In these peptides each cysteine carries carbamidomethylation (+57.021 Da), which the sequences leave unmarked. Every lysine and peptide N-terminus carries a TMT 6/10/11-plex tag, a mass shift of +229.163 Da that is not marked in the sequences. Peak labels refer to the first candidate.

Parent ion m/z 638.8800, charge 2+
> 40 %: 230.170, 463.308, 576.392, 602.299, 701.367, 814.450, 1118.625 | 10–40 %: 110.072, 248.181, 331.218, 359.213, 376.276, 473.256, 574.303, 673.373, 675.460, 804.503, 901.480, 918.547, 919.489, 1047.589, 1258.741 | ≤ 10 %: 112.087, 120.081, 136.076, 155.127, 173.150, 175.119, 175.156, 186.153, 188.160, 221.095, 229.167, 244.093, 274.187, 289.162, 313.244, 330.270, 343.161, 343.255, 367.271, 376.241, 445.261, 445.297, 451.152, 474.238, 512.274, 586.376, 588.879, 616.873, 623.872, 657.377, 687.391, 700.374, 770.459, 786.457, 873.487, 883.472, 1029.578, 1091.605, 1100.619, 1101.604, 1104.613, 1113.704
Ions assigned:
- 376.276: y1
- 463.308: y2
- 576.392: y3
- 675.460: y4
- 804.503: y5
- 918.547: y6
- 359.213: b1
- 473.256: b2
- 602.299: b3
- 701.367: b4
- 814.450: b5
- 901.480: b6
- 445.297: y2-H2O
- 883.472: b6-H2O
- 331.218: a1
- 445.261: a2
- 574.303: a3
- 673.373: a4
- 786.457: a5
- 873.487: a6
- 244.093: internal NE
- 343.161: internal NEV
- 230.170: cleaved tag
Rank 1: ENEVISK
Est. probability: 99%
Runners-up: none
Modified residues: only the fixed ones | Monoisotopic mass: 1275.7440 Da | Mass error: +1.1 ppm | Cleavages seen: 6 of 6 | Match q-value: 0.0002 | Source protein: Response regulator SaeR (saeR, Q99VR7) | Precursor neutral mass: 1275.745 Da

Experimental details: Sample species: Staphylococcus aureus. Conditions of this sample: tmt mix: ticagrelor doses and temperatures (2D thermal proteome profiling). The protease used was trypsin. Source instrument: Q Exactive.